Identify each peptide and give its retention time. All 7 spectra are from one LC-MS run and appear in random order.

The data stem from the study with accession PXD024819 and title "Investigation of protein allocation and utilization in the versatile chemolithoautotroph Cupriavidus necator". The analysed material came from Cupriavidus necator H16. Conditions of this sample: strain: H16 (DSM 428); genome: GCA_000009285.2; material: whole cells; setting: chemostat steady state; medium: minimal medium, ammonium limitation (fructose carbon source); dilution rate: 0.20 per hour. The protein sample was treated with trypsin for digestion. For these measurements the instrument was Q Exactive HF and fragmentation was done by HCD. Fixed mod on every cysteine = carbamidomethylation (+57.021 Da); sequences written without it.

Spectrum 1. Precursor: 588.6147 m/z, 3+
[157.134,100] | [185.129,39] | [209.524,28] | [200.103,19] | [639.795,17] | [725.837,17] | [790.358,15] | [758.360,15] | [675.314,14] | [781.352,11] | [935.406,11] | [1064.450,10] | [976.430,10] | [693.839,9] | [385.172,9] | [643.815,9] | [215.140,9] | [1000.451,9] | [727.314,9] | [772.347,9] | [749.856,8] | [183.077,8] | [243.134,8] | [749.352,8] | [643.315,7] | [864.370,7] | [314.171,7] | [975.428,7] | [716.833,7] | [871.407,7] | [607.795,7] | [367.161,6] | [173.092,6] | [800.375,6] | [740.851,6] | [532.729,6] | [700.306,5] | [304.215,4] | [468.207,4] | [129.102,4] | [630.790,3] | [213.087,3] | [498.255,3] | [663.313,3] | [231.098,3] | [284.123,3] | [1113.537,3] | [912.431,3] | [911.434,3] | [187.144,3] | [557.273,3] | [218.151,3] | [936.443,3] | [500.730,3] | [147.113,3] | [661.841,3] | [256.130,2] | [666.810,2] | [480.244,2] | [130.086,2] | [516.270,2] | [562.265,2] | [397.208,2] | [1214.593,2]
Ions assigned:
  147.113 y1 +K
  218.151 y2 +A
  727.314 y6
  864.370 y7 +H
  935.406 y8 +A
  468.207 y8(2+)
  1064.450 y9 +E
  532.729 y9(2+)
  639.795 y11(2+) +TI
  675.314 y12(2+) +A
  725.837 y13(2+) +T
  790.358 y14(2+) +E
  185.129 b2 +AL
  314.171 b3 +E
  129.102 y1-18
  130.086 y1-17
  562.265 y5-64
  663.313 y6-64
  800.375 y7-64
  871.407 y8-64
  1000.451 y9-64
  500.730 y9-64(2+)
  1113.537 y10-64
  607.795 y11-64(2+)
  630.790 y11-18(2+)
  643.315 y12-64(2+)
  693.839 y13-64(2+)
  716.833 y13-18(2+)
  758.360 y14-64(2+)
  781.352 y14-18(2+)
  397.208 b4-18
  157.134 a2
  173.092 internal TA
  187.144 internal TI-28
  213.087 internal ET-18
  215.140 internal TI
  231.098 internal ET
  243.134 internal LE
  643.815 y12-64(2+)+i
Ranked matches:
1. ALETATIEAHTNM(ox)M(ox)AK - 99%
Retention time: 23.3 min

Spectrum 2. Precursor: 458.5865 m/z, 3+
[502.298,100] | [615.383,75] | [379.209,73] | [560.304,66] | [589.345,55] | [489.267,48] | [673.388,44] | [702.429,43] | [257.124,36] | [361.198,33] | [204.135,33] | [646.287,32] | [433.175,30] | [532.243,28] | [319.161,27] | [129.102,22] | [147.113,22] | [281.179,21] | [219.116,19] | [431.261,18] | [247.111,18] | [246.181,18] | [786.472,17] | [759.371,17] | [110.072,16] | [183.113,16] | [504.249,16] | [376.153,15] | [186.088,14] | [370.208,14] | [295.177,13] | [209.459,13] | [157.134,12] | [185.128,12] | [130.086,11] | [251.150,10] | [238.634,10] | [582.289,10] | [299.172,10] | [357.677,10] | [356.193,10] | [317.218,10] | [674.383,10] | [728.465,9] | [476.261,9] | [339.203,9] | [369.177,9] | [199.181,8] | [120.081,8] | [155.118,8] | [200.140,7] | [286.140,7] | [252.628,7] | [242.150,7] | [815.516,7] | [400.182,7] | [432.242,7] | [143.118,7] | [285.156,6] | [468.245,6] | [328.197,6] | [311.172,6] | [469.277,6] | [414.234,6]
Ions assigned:
  147.113 y1 +K
  246.181 y2 +V
  317.218 y3 +A
  431.261 y4 +N
  502.298 y5 +A
  615.383 y6 +L
  728.465 y7 +I
  247.111 b2 +M(ox)V
  376.153 b3 +E
  433.175 b4 +G
  532.243 b5 +V
  646.287 b6 +N
  759.371 b7 +I
  129.102 y1-18
  130.086 y1-17
  414.234 y4-17
  183.113 b2-64
  369.177 b4-64
  468.245 b5-64
  582.289 b6-64
  219.116 a2
  504.249 a5
  257.124 internal ANA
  285.156 internal NAV
  286.140 internal VEG
  299.172 internal LAN
  356.193 internal ANAV
  370.208 internal LANA
  400.182 internal EGVN
Ranked matches:
1. M(ox)VEGVNILANAVK - 99%
Apparently also in the isolation window: HIQPLILAGLDGK, charge 3, m/z 458.94; its peaks: y2 204.135, b2 251.150, y3 319.161, b3 379.209, b4 476.261, y5 489.267, y6 560.304, b5 589.345, y7 673.388, b6 702.429, y8 786.472, b7 815.516
Retention time: 45.1 min

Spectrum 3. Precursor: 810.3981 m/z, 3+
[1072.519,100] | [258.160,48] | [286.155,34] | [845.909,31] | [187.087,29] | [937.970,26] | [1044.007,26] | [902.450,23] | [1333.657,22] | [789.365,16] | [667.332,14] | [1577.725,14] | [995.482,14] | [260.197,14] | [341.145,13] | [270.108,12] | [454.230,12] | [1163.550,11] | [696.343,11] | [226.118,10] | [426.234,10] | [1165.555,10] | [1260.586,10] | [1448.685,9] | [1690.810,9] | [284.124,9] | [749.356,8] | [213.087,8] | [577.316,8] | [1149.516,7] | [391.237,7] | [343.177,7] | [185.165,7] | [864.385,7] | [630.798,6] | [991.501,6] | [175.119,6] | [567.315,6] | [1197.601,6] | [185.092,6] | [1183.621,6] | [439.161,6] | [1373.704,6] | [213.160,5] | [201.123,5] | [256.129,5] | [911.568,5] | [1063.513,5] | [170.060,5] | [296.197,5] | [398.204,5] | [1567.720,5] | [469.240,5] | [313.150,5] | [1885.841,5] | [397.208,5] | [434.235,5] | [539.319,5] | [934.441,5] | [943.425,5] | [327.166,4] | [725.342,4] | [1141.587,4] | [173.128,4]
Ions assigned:
  260.197 y2 +LK
  391.237 y3 +M
  577.316 y4 +W
  991.501 y7 +REE
  1163.550 y9 +GD
  1333.657 y11 +GI
  667.332 y11(2+)
  1448.685 y12 +D
  1577.725 y13 +E
  789.365 y13(2+)
  1690.810 y14 +I
  845.909 y14(2+)
  902.450 y15(2+) +L
  937.970 y16(2+) +A
  995.482 y17(2+) +D
  1044.007 y18(2+) +P
  696.343 y18(3+)
  1072.519 y19(2+) +G
  1165.555 y20(2+) +W
  286.155 b2 +VW
  343.177 b3 +G
  1063.513 y19-18(2+)
  258.160 a2
  185.092 internal PD-28
  213.087 internal PD
  270.108 internal GPD
  284.124 internal PDA
  341.145 internal GPDA
  397.208 internal PDAL
Ranked matches:
1. VWGPDALIEDGIGDREEWMLK - 99%
Retention time: 60.3 min

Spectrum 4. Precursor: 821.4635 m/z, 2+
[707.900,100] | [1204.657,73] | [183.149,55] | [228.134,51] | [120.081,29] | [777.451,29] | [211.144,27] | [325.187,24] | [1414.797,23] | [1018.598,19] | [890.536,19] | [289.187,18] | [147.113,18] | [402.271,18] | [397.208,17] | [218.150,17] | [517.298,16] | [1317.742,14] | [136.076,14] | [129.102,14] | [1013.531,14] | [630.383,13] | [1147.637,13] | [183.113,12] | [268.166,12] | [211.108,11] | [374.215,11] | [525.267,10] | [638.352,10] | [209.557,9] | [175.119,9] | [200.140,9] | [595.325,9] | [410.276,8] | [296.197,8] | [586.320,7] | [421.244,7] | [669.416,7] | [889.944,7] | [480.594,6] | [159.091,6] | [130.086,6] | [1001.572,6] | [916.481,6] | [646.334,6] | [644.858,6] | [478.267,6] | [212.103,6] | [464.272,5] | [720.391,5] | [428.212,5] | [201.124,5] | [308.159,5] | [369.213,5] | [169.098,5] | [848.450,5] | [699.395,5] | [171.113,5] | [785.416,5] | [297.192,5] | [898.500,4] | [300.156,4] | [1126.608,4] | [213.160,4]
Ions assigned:
  147.113 y1 +K
  218.150 y2 +A
  289.187 y3 +A
  402.271 y4 +I
  517.298 y5 +D
  630.383 y6 +L
  777.451 y7 +F
  890.536 y8 +L
  1018.598 y9 +Q
  1147.637 y10 +E
  1204.657 y11 +G
  1317.742 y12 +L
  1414.797 y13 +P
  707.900 y13(2+)
  228.134 b2 +LN
  325.187 b3 +P
  129.102 y1-18
  130.086 y1-17
  201.124 y2-17
  1001.572 y9-17
  211.108 b2-17
  308.159 b3-17
  421.244 b4-17
  478.267 b5-17
  848.450 b8-17
  200.140 a2
  297.192 a3
  171.113 internal LG
  183.149 internal PL-28
  211.144 internal PL
  212.103 internal NP
  268.166 internal PLG
  300.156 internal LGE
  397.208 internal PLGE
  428.212 internal LGEQ
  525.267 internal PLGEQ
  638.352 internal PLGEQL
  120.081 Imm-F
Ranked matches:
1. LNPLGEQLFLDIAAK - 99%
Retention time: 63.4 min

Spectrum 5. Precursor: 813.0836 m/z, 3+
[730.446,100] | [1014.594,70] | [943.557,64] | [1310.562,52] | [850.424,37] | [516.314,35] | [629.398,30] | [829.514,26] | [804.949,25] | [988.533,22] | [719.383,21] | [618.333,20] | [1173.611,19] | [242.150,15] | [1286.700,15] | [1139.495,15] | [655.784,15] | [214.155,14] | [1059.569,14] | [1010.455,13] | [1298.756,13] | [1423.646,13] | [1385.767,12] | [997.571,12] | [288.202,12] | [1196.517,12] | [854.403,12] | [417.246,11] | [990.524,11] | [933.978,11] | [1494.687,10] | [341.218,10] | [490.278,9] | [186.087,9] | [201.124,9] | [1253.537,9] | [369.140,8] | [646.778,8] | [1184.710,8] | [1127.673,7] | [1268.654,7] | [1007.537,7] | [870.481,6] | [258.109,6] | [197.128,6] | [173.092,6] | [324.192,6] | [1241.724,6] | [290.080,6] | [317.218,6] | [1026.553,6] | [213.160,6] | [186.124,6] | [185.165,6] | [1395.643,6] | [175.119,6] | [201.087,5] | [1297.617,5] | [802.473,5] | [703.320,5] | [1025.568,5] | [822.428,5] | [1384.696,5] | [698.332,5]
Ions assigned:
  288.202 y2 +RL
  417.246 y3 +E
  516.314 y4 +V
  629.398 y5 +I
  730.446 y6 +T
  829.514 y7 +V
  943.557 y8 +N
  1014.594 y9 +A
  1127.673 y10 +L
  1184.710 y11 +G
  1241.724 y12 +G
  490.278 b4
  618.333 b5 +Q
  719.383 b6 +T
  850.424 b7 +M
  1010.455 b8 +C
  1139.495 b9 +E
  1196.517 b10 +G
  1253.537 b11 +G
  1310.562 b12 +G
  655.784 b12(2+)
  1423.646 b13 +L
  1494.687 b14 +A
  854.403 b16(2+) +NV
  997.571 y9-17
  646.778 b12-18(2+)
  703.320 b13-18(2+)
  822.428 a7
  1395.643 a13
  185.165 internal IV-28
  186.087 internal AN
  201.124 internal VT
  213.160 internal IV
  290.080 internal CE
Ranked matches:
1. RYGLQTMCEGGGLANVTIVERL - 99%
Apparently also in the isolation window: QIVLNAGEEASVVVAK, charge 2, m/z 813.96; its peaks: b2 242.150, y3 317.218, b3 341.218, y10 988.533, y11 1059.569, y12 1173.611, y13 1286.700, y14 1385.767
Retention time: 50.7 min

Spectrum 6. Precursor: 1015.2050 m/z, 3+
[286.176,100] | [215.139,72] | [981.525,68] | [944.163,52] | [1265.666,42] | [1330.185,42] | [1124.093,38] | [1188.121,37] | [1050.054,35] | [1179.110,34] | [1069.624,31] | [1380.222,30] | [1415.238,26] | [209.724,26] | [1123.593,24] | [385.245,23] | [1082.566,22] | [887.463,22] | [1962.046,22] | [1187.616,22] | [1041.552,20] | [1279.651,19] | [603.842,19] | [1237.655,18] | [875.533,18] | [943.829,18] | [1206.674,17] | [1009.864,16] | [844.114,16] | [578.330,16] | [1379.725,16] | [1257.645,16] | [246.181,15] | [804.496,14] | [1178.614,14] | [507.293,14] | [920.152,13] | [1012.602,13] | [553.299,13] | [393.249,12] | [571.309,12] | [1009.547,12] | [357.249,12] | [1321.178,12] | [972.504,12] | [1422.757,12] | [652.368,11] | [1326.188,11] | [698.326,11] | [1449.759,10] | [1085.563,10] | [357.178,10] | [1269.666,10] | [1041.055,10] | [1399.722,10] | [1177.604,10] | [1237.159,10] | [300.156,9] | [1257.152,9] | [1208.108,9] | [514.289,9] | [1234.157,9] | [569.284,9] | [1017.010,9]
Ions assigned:
  246.181 y2 +VK
  393.249 y3 +F
  507.293 y4 +N
  578.330 y5 +A
  804.496 y7 +LL
  875.533 y8 +A
  1012.602 y9 +H
  1069.624 y10 +G
  1206.674 y11 +H
  603.842 y11(2+)
  1422.757 y13 +SE
  1962.046 y18
  981.525 y18(2+)
  1050.054 y19(2+) +H
  1123.593 y20(2+) +F
  1187.616 y21(2+) +Q
  1237.159 y22(2+) +V
  1265.666 y23(2+) +G
  1330.185 y24(2+) +E
  1379.725 y25(2+) +V
  920.152 y25(3+)
  1415.238 y26(2+) +A
  943.829 y26(3+)
  215.139 b2 +TL
  286.176 b3 +A
  385.245 b4 +V
  514.289 b5 +E
  571.309 b6 +G
  1082.566 b10
  1326.188 b25(2+)
  1399.722 b26(2+) +F
  1041.055 y19-18(2+)
  1041.552 y19-17(2+)
  1178.614 y21-18(2+)
  1179.110 y21-17(2+)
  1257.152 y23-17(2+)
  1321.178 y24-18(2+)
  553.299 b6-18
  652.368 b7-18
  357.249 a4
  300.156 internal AVE
  357.178 internal AVEG
  944.163 y26(3+)+i
  1124.093 y20(2+)+i
  1188.121 y21(2+)+i
  1237.655 y22(2+)+i
  1257.645 y23-17(2+)+i
  1380.222 y25(2+)+i
Ranked matches:
1. TLAVEGVQFHPESILSEHGHALLANFVK - 99%
Retention time: 53.4 min

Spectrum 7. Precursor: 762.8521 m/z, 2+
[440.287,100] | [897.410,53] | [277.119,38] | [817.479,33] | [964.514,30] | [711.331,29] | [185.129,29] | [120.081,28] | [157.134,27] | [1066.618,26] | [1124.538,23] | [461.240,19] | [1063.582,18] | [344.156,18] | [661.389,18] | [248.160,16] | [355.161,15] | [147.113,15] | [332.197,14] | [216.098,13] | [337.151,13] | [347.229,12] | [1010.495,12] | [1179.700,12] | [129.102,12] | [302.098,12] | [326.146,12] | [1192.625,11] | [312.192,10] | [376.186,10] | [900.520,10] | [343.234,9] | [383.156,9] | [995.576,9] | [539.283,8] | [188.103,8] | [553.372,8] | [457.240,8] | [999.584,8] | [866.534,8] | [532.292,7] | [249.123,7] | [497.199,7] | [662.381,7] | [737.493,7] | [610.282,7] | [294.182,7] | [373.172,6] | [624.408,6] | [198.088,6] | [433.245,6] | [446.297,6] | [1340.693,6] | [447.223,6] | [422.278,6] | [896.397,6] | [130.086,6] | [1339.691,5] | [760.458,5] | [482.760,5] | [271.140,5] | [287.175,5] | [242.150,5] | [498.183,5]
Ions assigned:
  147.113 y1 +K
  294.182 y2 +F
  539.283 y5 +GST
  711.331 y7 +GD
  897.410 y8 +W
  1010.495 y9 +I
  1124.538 y10 +N
  302.098 b3 +EDG
  129.102 y1-18
  130.086 y1-17
  383.156 b4-18
  497.199 b5-18
  498.183 b5-17
  610.282 b6-18
  271.140 internal GVN
  120.081 Imm-F
Ranked matches:
1. EDGVNIWGDGSTFK - 99%
Apparently also in the isolation window: AIFEVM(ox)GVTNVVTK, charge 2, m/z 762.41; its peaks: b2 185.129, y2 248.160, b3 332.197, y3 347.229, y4 446.297, b4 461.240, y6 661.389, y7 760.458, y8 817.479, y9 964.514, y10 1063.582, y11 1192.625, y12 1339.691
Retention time: 47.1 min